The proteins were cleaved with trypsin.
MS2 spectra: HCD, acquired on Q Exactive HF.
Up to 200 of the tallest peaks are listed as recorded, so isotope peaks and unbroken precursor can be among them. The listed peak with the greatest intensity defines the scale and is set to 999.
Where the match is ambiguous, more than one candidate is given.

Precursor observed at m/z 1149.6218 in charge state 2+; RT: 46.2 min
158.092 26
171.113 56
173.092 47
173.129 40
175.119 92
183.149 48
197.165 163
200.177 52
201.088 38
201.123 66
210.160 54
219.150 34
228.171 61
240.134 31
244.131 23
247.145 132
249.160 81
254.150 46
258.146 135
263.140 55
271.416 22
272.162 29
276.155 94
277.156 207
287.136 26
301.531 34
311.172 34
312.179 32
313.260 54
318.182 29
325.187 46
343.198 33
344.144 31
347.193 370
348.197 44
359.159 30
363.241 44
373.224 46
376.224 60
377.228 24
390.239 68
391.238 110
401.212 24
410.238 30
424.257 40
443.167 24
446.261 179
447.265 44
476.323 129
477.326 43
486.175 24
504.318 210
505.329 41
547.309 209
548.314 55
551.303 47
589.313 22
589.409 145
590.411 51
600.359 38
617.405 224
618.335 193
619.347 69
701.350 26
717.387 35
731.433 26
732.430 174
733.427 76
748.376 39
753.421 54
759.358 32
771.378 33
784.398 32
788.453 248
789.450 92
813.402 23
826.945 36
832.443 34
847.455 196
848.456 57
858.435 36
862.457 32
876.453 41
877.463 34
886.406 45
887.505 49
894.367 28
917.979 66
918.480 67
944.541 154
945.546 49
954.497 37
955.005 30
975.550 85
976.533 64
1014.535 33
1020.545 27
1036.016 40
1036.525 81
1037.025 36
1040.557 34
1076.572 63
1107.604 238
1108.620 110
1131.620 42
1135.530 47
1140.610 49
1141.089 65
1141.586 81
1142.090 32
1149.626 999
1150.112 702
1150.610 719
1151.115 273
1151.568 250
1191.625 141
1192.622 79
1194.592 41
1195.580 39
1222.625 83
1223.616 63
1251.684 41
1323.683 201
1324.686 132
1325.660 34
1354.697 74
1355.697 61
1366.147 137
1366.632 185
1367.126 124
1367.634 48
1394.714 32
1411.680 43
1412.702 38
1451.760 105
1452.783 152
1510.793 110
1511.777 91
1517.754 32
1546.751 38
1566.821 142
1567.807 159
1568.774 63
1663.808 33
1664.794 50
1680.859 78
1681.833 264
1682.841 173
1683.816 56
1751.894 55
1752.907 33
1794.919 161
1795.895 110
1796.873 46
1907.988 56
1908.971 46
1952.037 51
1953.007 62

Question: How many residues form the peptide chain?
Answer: The peptide has 21 residues.

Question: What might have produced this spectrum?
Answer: KVYLIDDKTDYGVGLATVAEK
Estimated probability: 99%

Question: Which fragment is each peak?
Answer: 171.113 [int. GL] | 173.092 [int. AT] | 173.129 [int. TV-CO] | 200.177 [a2] | 201.088 [int. AE] | 201.123 [int. TV] | 210.160 [b2-H2O] | 228.171 [b2] | 244.131 [int. DK] | 249.160 [int. YL-CO] | 254.150 [int. ATV-H2O] | 258.146 [y2-H2O] | 263.140 [int. VY] | 272.162 [int. ATV] | 276.155 [y2] | 277.156 [int. YL] | 343.198 [int. GLAT] | 344.144 [int. IDD] | 347.193 [y3] | 348.197 [y3 iso1] | 359.159 [int. DDK] | 363.241 [a3] | 373.224 [b3-H2O] | 376.224 [int. VYL] | 377.228 [int. VYL iso1] | 390.239 [int. YLI] | 391.238 [b3] | 446.261 [y4] | 447.265 [y4 iso1] | 476.323 [a4] | 477.326 [a4 iso1] | 504.318 [b4] | 547.309 [y5] | 548.314 [y5 iso1] | 589.409 [a5] | 590.411 [a5 iso1] | 617.405 [b5] | 618.335 [y6] | 717.387 [y14-H2O^2+] | 731.433 [y7] | 732.430 [b6] | 733.427 [b6 iso1] | 784.398 [b14^2+] | 788.453 [y8] | 789.450 [y8 iso1] | 832.443 [b15-NH3^2+] | 847.455 [b7] | 848.456 [b7 iso1] | 876.453 [b16^2+] | 887.505 [y9] | 917.979 [b17-H2O^2+] | 918.480 [b17-H2O^2+ iso1] | 944.541 [y10] | 945.546 [y10 iso1] | 954.497 [y18^2+] | 955.005 [y18^2+ iso1] | 975.550 [b8] | 976.533 [b18^2+] | 1036.016 [y19^2+] | 1036.525 [y19^2+ iso1] | 1037.025 [y19^2+ iso2] | 1076.572 [b20^2+] | 1107.604 [y11] | 1140.610 [prec-H2O^2+] | 1141.089 [prec-NH3^2+] | 1141.586 [prec-NH3^2+ iso1] | 1142.090 [prec-NH3^2+ iso2] | 1191.625 [b10] | 1192.622 [b10 iso1] | 1222.625 [y12] | 1323.683 [y13] | 1324.686 [y13 iso1] | 1354.697 [b11] | 1355.697 [b11 iso1] | 1451.760 [y14] | 1510.793 [b13] | 1566.821 [y15] | 1567.807 [b14] | 1663.808 [y16-H2O] | 1664.794 [y16-NH3] | 1680.859 [b15] | 1681.833 [y16] | 1682.841 [y16 iso1] | 1751.894 [b16] | 1752.907 [b16 iso1] | 1794.919 [y17] | 1907.988 [y18] | 1952.037 [b18]

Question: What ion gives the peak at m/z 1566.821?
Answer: For m/z 1566.821, the assignment is y15: the last 15 residues (DKTDYGVGLATVAEK), charge 1+.